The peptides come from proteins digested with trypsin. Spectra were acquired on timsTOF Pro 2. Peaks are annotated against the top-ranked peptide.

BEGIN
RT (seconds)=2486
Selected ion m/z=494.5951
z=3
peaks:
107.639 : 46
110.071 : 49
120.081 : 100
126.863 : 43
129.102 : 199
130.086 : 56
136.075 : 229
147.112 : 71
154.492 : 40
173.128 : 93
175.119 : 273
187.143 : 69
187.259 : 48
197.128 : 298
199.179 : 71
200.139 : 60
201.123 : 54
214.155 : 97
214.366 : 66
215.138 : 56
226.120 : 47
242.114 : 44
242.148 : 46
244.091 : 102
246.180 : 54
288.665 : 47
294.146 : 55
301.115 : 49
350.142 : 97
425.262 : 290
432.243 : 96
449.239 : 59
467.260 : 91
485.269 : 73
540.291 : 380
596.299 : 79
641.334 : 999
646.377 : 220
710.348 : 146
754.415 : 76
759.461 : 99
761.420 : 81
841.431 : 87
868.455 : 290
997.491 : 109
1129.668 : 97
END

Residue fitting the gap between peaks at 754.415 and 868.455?
Taking the difference yields 114.040, in agreement with asparagine (N), residue mass 114.043.

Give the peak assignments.
175.119	y1 +R
425.262	y3 +LH
540.291	y4 +D
641.334	y5 +T
754.415	y6 +I
868.455	y7 +N
997.491	y8 +E
242.148	b2 +QL
485.269	b5 +SGV
841.431	b8 +ENI
467.260	b5-H2O
596.299	b6-H2O
710.348	b7-H2O
214.155	a2
173.128	int. LS-CO
187.143	int. IT-CO
197.128	int. IT-H2O
201.123	int. LS
215.138	int. IT
244.091	int. EN
110.071	imm(H)

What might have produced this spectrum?
- QLSGVENITDLHR 99%

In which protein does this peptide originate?
isoleucine--tRNA ligase (GSPATT00012890001, A0D2Y8), residues 493 to 505.

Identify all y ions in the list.
y1, y3, y4, y5, y6, y7 and y8.